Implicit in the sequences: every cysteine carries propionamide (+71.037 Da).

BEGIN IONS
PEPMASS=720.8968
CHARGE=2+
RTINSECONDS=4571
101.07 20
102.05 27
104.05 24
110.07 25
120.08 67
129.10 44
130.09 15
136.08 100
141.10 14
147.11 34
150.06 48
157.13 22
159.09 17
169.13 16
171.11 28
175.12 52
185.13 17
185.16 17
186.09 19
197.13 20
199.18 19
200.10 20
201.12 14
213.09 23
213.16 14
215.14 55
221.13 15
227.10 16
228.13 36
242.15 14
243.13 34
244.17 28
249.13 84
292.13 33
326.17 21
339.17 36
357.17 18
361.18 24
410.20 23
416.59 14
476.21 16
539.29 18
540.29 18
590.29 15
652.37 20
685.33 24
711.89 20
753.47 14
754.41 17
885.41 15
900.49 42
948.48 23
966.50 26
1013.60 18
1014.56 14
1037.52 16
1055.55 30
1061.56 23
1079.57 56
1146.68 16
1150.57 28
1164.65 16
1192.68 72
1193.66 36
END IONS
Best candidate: ELNALGRPDILVM
Match confidence: 0.99
Runners-up: none close
Modifications: none
Calculated mass: 1439.7806 Da
Share of listed intensity explained: 36%
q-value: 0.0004
Protein match: Methylmalonyl-CoA mutase, mitochondrial (MMUT, Q9GK13)
Location: 688-700
Organism: Bos taurus
Peptide ends: one end was not made by the enzyme
Order taken from the database: E1-L2, A4-L5, G6-R7, P8-D9
Peak annotations:
mz,ion
102.05,a1
104.05,immonium M
150.06,y1
215.14,a2
242.15,ALG internal
243.13,b2
249.13,y2
326.17,PDI internal
339.17,b3-H2O
357.17,b3
410.20,b4-H2O
540.29,b10^2+
711.89,precursor-H2O^2+
754.41,b7
900.49,y8
948.48,b9-H2O
966.50,b9
1061.56,b10-H2O
1192.68,b11

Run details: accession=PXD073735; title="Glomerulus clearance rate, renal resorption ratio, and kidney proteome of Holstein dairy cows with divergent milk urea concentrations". Sample origin: Bos taurus. Experimental condition: strain: German Holstein; material: kidney cortex and medulla; medium: total mixed ration, 15% crude protein. The protease used was trypsin. Instrument | Q Exactive HF.